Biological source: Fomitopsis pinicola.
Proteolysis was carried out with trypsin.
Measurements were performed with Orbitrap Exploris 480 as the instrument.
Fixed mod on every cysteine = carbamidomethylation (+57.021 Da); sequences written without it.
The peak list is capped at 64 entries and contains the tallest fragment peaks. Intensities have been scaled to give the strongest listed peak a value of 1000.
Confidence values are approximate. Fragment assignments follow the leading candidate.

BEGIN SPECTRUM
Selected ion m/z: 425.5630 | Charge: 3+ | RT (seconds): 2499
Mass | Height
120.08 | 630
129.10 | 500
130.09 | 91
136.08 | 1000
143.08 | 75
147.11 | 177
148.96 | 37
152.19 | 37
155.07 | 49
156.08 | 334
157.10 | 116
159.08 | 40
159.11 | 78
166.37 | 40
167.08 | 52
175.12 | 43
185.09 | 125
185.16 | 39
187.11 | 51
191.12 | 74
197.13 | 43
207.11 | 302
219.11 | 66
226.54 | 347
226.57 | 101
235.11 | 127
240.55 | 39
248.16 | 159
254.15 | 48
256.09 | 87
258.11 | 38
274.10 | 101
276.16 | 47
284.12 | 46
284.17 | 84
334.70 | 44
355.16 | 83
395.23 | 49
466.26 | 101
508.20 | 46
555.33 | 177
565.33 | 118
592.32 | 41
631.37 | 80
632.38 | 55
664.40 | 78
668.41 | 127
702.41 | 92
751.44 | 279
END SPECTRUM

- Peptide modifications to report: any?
  No, none.

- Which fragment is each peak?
  156.08	y1
284.17	y2
555.33	y5
668.41	y6
334.70	y6^2+
235.11	b2
508.20	b5
207.11	a2
256.09	ADS-H2O internal
274.10	ADS internal
136.08	imm. Y

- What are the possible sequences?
  YAADSVIGTLKH
Assignment confidence: 0.99

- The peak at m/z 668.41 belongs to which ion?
  The peak at m/z 668.41 is the ion y6, which here means the last 6 residues (IGTLKH), charge 1+.